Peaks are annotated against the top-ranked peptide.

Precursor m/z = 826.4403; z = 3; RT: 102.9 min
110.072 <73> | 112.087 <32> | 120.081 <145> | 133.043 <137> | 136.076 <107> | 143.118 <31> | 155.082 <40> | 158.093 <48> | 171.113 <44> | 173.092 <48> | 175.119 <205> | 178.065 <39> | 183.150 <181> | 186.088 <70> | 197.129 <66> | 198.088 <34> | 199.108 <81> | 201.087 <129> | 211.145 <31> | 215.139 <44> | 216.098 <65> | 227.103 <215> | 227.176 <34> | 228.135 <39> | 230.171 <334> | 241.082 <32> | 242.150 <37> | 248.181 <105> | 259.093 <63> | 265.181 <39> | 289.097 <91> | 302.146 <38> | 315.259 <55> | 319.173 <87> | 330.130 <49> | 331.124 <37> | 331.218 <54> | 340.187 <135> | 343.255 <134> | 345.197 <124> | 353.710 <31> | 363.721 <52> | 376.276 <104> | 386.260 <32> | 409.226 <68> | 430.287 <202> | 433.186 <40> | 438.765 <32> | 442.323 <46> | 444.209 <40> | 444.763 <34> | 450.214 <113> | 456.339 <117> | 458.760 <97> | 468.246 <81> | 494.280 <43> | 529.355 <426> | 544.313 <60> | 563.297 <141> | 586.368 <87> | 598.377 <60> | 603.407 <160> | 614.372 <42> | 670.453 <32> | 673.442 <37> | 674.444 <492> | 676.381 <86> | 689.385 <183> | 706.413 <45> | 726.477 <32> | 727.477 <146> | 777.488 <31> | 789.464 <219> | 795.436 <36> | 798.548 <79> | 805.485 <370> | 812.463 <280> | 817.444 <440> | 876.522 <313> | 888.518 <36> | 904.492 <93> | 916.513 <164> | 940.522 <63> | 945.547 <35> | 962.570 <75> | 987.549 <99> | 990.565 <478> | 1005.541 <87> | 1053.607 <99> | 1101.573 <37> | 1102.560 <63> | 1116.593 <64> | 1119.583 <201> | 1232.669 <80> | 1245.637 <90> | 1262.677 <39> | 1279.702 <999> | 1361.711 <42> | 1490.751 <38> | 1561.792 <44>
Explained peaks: {"175.12": "y1", "319.17": "y3", "450.21": "y4", "563.30": "y5", "676.38": "y6", "789.46": "y7", "904.49": "y8", "1005.54": "y9", "1119.58": "y10", "1232.67": "y11", "1361.71": "y12", "1490.75": "y13", "1561.79": "y14", "331.22": "b1", "430.29": "b2", "529.36": "b3", "689.39": "b4", "817.44": "b5", "916.51": "b6", "987.55": "b7", "1116.59": "b8", "1245.64": "b9", "158.09": "y1-NH3", "302.15": "y3-NH3", "433.19": "y4-NH3", "1101.57": "y10-H2O", "1102.56": "y10-NH3", "888.52": "a6", "330.13": "internal AEE", "331.12": "internal NTD", "444.21": "internal INTD", "112.09": "immonium R-NH3", "133.04": "immonium C(cam)", "230.17": "intact tag"}
Candidate: (+229.16)-TVVC(+57.02)QVAEEINTDLIIMGSR
Estimated confidence: 0.99
Calculated mass: 2476.2868 Da; Matched intensity: 36%; Observed mass: 2476.299 Da; Order not fixed by the main ion series: G18-S19

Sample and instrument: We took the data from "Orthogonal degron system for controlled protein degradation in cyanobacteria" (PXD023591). Taxonomy: Synechococcus elongatus PCC 7942 = FACHB-805. Experimental condition: strain: PCC 7942; method: TMT labelling, nanoLC-MS/MS Q Exactive HF-X, HCD DDA; mixed conditions: uninduced, 2 h induced, 4 h induced degron system (3 replicates each). The digest was prepared with trypsin.